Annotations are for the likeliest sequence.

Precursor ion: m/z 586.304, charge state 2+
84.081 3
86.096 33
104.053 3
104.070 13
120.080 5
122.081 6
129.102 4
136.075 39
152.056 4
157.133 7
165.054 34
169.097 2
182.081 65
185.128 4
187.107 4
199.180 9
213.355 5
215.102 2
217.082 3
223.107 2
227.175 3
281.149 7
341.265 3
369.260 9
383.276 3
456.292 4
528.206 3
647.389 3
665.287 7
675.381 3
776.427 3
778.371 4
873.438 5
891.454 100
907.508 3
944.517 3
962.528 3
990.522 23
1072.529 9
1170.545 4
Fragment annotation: y1 +Y at 182.081, y2 +V at 281.149, b2 +II at 227.175, b3 +R at 383.276, b5 +EY at 675.381, b6 +T at 776.427, b7 +D at 891.454, b8 +V at 990.522, b7-18 at 873.438, a2 at 199.180, a5 at 647.389, a8 at 962.528, DV-28 internal at 187.107, DV internal at 215.102, TD internal at 217.082, immonium L/I at 86.096, immonium Y at 136.075
Call: IIREYTDVY
Posterior probability: 0.99
Bond coverage: 6 of 8
Taxon: Homo sapiens

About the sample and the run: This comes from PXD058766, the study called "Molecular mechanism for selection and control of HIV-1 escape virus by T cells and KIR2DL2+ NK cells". Species in the dataset: Homo sapiens and Human immunodeficiency virus 1. Sample details: strain: CD4.221-C*12:02; material: B lymphoblastoid cells; treatment: HIV-1 NL4-3 infection; genotype: virus wild type; time: 3 days post infection; extract: HLA class I peptides (W6/32 immunoprecipitation); fraction: even fraction pool. These peptides were analyzed without prior protease digestion. Acquisition instrument: Q Exactive HF.